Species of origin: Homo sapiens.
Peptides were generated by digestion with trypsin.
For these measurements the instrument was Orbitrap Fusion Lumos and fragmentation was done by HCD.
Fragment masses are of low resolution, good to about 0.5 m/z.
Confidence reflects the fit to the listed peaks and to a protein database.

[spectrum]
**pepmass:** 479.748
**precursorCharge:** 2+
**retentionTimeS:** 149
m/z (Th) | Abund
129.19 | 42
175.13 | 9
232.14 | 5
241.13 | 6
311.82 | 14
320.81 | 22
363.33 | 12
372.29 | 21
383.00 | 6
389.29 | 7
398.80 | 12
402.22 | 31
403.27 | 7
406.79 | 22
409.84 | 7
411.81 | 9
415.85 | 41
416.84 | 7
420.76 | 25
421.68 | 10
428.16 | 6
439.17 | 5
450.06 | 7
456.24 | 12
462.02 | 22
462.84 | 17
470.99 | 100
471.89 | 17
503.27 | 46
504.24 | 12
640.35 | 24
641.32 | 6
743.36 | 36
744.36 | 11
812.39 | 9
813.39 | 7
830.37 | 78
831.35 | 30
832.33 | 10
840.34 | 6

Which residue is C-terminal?
Arginine [R].

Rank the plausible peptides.
KSCHTGLGR (prob. 0.99)

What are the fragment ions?
y1: 175.13
y2: 232.14
y6-H2O++: 311.82
y6++: 320.81
y7-H2O++: 363.33
y7++: 372.29
y4: 402.22
y4 13C: 403.27
y8-H2O++: 406.79
y8++: 415.85
a4: 428.16
b4-NH3: 439.17
b4: 456.24
parent-H2O++: 470.99
y5: 503.27
y5 13C: 504.24
y6: 640.35
y6 13C: 641.32
y7: 743.36
y7 13C: 744.36
y8-H2O: 812.39
y8: 830.37
y8 13C: 831.35

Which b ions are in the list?
b4.